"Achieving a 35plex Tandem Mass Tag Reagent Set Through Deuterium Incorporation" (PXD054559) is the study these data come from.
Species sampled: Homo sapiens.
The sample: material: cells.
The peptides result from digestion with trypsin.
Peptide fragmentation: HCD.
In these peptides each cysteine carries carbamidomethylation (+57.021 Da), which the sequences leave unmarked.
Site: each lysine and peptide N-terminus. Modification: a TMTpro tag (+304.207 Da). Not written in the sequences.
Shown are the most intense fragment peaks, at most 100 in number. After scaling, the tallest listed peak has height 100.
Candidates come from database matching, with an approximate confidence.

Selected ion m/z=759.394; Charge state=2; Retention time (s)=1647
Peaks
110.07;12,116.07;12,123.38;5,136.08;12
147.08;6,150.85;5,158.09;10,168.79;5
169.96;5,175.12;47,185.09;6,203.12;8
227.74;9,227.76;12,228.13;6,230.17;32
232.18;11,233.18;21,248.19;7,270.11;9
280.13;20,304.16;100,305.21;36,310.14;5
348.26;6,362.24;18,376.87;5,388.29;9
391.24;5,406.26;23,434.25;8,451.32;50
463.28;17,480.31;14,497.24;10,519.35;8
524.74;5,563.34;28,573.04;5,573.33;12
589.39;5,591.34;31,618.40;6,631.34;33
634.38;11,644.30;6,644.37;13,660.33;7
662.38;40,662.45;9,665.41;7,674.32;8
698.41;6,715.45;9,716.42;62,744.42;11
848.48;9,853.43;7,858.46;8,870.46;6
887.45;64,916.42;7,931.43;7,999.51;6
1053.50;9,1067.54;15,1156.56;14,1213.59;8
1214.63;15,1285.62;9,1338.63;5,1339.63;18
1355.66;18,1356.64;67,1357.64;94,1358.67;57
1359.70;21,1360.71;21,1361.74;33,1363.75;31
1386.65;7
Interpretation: GPGDINLQDER
Match confidence: 0.98
Formula: C57[13C]7H105N17[15N]2O23
Share of listed intensity explained: 31%
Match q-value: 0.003
Source protein: Rho GTPase-activating protein 23 (ARHGAP23, Q9P227)
Residues: 960-970
Organism: Homo sapiens
Observed mass: 1516.773 Da
Order not fixed by the main ion series: P2-D4, L7-D9
Annotation:
158.09: y1-17
175.12: y1
270.11: internal-PGD
304.16: y2
305.21: cleaved tag
362.24: b1
497.24: internal-PGDIN
631.34: b4
660.33: y5
716.42: a5
744.42: b5
858.46: b6
887.45: y7
1156.56: y10
1214.63: b9